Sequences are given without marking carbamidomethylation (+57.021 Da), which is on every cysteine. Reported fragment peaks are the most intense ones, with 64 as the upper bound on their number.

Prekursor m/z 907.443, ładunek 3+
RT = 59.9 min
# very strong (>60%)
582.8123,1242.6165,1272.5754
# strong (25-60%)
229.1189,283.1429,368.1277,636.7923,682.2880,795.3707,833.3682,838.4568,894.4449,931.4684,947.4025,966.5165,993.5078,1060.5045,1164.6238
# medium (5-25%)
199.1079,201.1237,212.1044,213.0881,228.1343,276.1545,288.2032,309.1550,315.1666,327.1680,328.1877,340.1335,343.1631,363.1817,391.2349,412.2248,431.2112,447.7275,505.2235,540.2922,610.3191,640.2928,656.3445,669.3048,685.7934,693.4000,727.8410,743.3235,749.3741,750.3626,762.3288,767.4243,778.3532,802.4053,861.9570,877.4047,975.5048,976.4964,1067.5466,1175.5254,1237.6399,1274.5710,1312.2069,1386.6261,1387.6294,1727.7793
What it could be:
- M[Oxidation]GYLSNIVVIDINPDLNAEQNDEK (firm)
Chemical formula: C116H186N30O43S
Calculated mass: 2719.3011 Da
Bond coverage: 15 of 23
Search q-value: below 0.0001
From protein: Eukaryotic translation initiation factor 3 subunit I (TIF34, A0A2H3FFC3)
Position in protein: 116-139
Taxon: Gibberella zeae
Identified fragments: 276.1545 = y(2) | 505.2235 = y(4) | 762.3288 = y(6) | 833.3682 = y(7) | 947.4025 = y(8) | 1060.5045 = y(9) | 1175.5254 = y(10) | 1272.5754 = y(11) | 636.7923 = y(11)++ | 1386.6261 = y(12) | 750.3626 = y(13)++ | 1727.7793 = y(15) | 368.1277 = b(3) | 682.2880 = b(6) | 795.3707 = b(7) | 894.4449 = b(8) | 993.5078 = b(9) | 778.3532 = b(7)-NH3 | 877.4047 = b(8)-NH3 | 975.5048 = b(9)-H2O | 976.4964 = b(9)-NH3 | 340.1335 = a(3) | 315.1666 = int(LSN) | 328.1877 = int(VID) | 343.1631 = int(DIN) | 640.2928 = int(PDLNAE) | 1387.6294 = y(12) 13C

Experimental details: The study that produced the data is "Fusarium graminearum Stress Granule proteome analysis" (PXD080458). Organism of origin: Fusarium graminearum. Stress granule-enriched fraction separated by SDS-PAGE; bands excised and trypsin digested; EASY-nLC-1000 with PepMap C18, 90 min gradient; Q Exactive, positive mode, data-dependent top-10 HCD. Recorded for this sample: extract: stress granule-enriched fraction. The protease used was trypsin. Recorded on Q Exactive.